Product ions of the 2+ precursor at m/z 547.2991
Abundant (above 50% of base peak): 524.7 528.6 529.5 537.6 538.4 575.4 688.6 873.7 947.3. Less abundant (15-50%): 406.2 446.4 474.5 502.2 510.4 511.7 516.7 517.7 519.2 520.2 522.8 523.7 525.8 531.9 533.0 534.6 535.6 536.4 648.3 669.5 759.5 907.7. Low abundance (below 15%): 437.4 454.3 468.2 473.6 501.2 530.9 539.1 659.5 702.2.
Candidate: GYNAIESVIK, 99%
Precursor mass error: +1.9 ppm | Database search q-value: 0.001 | Species: Saccharomyces cerevisiae | Measured neutral mass: 1092.584 Da | Residues the ladder does not order: G1-Y2, S7-K10
Peaks accounted for: [(406.2, "b4"), (437.4, "y8++"), (446.4, "y4"), (501.2, "b5-H2O"), (502.2, "b5-NH3"), (519.2, "b5"), (520.2, "b5 M+1"), (538.4, "precursor-H2O++"), (575.4, "y5"), (648.3, "b6"), (688.6, "y6"), (759.5, "y7"), (873.7, "y8")]

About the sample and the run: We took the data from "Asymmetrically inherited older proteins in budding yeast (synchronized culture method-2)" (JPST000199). The sample comes from Saccharomyces cerevisiae. Recorded for this sample: run type: fraction series; material: mother cells; time: one synchronized cell cycle from virgin G1 cells; fraction: 12. Digested with trypsin. Instrument | LTQ Orbitrap. MS2 resolution: low (0.5 m/z tolerance).